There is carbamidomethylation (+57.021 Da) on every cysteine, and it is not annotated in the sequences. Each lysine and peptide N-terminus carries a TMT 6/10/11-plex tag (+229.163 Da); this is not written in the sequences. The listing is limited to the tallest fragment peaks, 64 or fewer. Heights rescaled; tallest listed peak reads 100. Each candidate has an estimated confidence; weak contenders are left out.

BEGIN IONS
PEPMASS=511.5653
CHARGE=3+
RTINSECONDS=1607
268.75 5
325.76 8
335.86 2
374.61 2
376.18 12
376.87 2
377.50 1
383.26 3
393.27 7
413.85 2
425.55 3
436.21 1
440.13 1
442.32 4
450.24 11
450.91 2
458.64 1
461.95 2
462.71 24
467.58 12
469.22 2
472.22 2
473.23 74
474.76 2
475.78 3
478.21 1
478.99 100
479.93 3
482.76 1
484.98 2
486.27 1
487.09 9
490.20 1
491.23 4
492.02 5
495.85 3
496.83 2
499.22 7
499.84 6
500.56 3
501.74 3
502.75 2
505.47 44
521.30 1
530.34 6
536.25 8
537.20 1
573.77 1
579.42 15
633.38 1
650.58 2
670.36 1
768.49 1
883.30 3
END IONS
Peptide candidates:
  QDS(ph)QDNCK [confident, 99%]
PTMs: phosphorylation on S3
Calculated monoisotopic mass: 1531.6744 Da
Precursor mass error: -0.2 ppm
Observed mass: 1531.674 Da
Fragment annotation: 268.75: y2^2, 325.76: y3^2, 335.86: b4-98^2, 376.18: y1, 383.26: y4^2, 393.27: b5-98^2, 442.32: b5^2, 450.24: b6-98^2, 473.23: b2, 478.99: precursor-98^3, 499.22: b6^2, 505.47: precursor-18^3, 530.34: b7-98^2, 536.25: y2, 537.20: y2 isotope, 579.42: b7^2 or y7-18^2, 670.36: b4-98, 883.30: b5

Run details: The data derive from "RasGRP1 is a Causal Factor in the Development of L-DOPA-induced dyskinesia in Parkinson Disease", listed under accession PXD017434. The biological material was derived from Mus musculus. Sample conditions: material: striatum; treatment: L-DOPA; extract: phosphopeptide enrichment (Fe-NTA). Digestion protease: trypsin. Spectra were acquired by CID fragmentation; the instrument was Orbitrap Fusion. Fragment tolerance: 0.5 m/z.